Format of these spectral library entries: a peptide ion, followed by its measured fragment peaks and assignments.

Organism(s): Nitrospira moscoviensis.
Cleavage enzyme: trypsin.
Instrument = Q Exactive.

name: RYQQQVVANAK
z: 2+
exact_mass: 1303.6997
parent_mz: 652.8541
mz: [92.908, 101.071, 117.590, 129.102, 130.086, 147.112, 175.118, 180.647, 186.087, 200.139, 214.916, 218.149, 266.378, 286.151, 315.163, 332.191, 352.676, 353.262, 359.026, 360.027, 361.023, 386.202, 402.211, 403.226, 451.743, 470.367, 483.909, 704.337, 775.410, 803.407, 868.135, 874.480, 893.487, 902.481, 945.508, 973.504, 973.693, 1087.535, 1130.574, 1152.705]
intensity: [300, 266, 223, 999, 545, 960, 280, 218, 289, 242, 218, 740, 214, 221, 336, 624, 554, 219, 281, 435, 380, 300, 243, 351, 305, 244, 224, 563, 490, 637, 244, 543, 227, 376, 334, 748, 228, 487, 455, 238]
label: [null, "imm Q", null, "y1-H2O", "y1-NH3", "y1", null, null, "int AN", "y2-H2O", null, "y2", null, null, "y3-NH3", "y3", "b5++", null, null, null, null, "y4-NH3", "b6++", "y4", "b7++", null, null, "b5", null, "b6", null, "a7", null, "b7", null, "b8", null, null, null, null]
Confidence: 0.99

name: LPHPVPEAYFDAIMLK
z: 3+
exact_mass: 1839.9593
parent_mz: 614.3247
mz: [129.102, 130.086, 136.075, 147.111, 157.132, 159.091, 169.132, 175.118, 183.149, 185.164, 197.127, 201.122, 207.111, 217.080, 217.134, 227.100, 229.116, 230.075, 235.118, 260.196, 297.155, 298.138, 300.155, 301.055, 316.171, 334.139, 341.217, 348.202, 357.067, 358.065, 391.235, 431.195, 499.300, 544.320, 690.389, 813.459, 837.458, 841.455, 842.439, 887.529]
intensity: [414, 205, 999, 212, 159, 118, 152, 200, 117, 213, 187, 222, 128, 139, 126, 148, 220, 179, 213, 125, 131, 108, 174, 115, 147, 148, 226, 155, 391, 341, 170, 119, 152, 152, 186, 111, 189, 169, 118, 107]
label: ["y1-H2O", "y1-NH3", "imm Y", "y1", null, null, null, null, "a2", null, null, null, null, null, null, null, null, null, null, "y2", null, "int PEA", "int DAI", null, null, "int FDA", null, "b3", null, null, "y3", "int DAIM", null, "b5", "y6", "a8", "y7", "b8", null, null]
Confidence: 0.99

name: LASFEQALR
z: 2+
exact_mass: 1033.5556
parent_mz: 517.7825
mz: [72.081, 72.461, 84.081, 86.097, 101.071, 110.071, 120.080, 127.086, 128.107, 129.102, 136.075, 157.133, 158.092, 169.096, 175.118, 185.127, 185.164, 199.180, 207.112, 213.159, 221.127, 249.123, 278.644, 301.161, 306.183, 368.193, 381.199, 386.193, 388.193, 444.251, 459.229, 487.296, 543.323, 553.340, 556.279, 616.339, 763.404, 821.414, 850.438, 921.480]
intensity: [258, 68, 150, 999, 31, 104, 95, 101, 33, 240, 77, 253, 34, 37, 153, 165, 122, 36, 109, 56, 93, 49, 39, 51, 60, 51, 39, 35, 36, 38, 39, 96, 37, 81, 39, 106, 54, 56, 218, 78]
label: [null, null, null, "imm L/I", "imm Q", null, "imm F", null, null, null, null, "a2", "y1-NH3", null, "y1", "b2", null, null, null, null, null, null, null, null, null, null, null, null, null, null, null, "y4", null, null, null, "y5", "y6", null, "y7", "y8"]
Confidence: 0.99

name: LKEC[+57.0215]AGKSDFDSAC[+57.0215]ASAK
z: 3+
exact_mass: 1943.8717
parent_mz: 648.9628
mz: [136.075, 143.117, 147.112, 157.133, 168.181, 171.112, 175.119, 185.163, 186.122, 209.036, 218.149, 225.159, 232.074, 235.767, 240.133, 242.184, 242.548, 246.126, 270.181, 305.181, 329.514, 376.218, 421.691, 422.236, 440.079, 446.884, 471.303, 607.289, 611.271, 694.318, 758.319, 787.831, 809.338, 852.353, 852.842, 913.393, 956.421, 1023.407, 1158.463, 1382.557]
intensity: [320, 337, 411, 228, 186, 999, 336, 392, 312, 212, 229, 501, 206, 195, 283, 279, 188, 388, 637, 476, 194, 222, 201, 247, 261, 215, 316, 284, 241, 615, 238, 279, 369, 415, 293, 708, 416, 272, 286, 245]
label: [null, null, "y1", null, null, null, null, null, null, null, "y2", "b2-NH3", null, null, null, "b2", null, null, null, "y3", null, "y4", null, null, null, null, null, "y6", "y17+++", "y7", null, "y15++", "y8", "y16++", null, null, "y9", null, "y11", null]
Confidence: 0.99